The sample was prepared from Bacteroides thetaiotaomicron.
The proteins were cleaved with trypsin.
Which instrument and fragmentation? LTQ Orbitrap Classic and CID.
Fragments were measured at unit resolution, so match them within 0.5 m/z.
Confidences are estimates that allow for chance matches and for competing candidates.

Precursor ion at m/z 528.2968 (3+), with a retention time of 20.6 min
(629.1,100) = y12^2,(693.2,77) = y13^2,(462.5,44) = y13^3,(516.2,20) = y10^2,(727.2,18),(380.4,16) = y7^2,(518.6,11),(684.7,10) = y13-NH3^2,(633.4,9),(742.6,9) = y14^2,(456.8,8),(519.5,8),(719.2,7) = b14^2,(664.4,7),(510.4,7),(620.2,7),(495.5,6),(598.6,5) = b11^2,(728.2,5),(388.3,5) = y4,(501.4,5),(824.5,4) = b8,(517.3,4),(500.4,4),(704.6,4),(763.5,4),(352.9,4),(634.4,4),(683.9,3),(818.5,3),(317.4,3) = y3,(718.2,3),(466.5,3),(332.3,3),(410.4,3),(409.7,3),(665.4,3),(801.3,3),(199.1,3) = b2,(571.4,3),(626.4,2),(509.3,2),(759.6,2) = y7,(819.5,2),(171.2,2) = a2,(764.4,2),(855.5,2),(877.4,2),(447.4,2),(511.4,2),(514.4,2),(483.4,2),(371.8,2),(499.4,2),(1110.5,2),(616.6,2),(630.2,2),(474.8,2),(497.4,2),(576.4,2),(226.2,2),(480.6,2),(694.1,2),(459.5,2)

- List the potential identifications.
  VVKPEAAENKEAGIK
Reliability: 99%

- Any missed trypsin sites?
  n = 1; after K10.

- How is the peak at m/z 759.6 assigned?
  Assignment for m/z 759.6: y7, i.e. the last 7 residues (NKEAGIK), charge 1+.

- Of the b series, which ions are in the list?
  b2, b8, b11 and b14.

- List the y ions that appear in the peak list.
  y3, y4, y7, y10, y12, y13 and y14.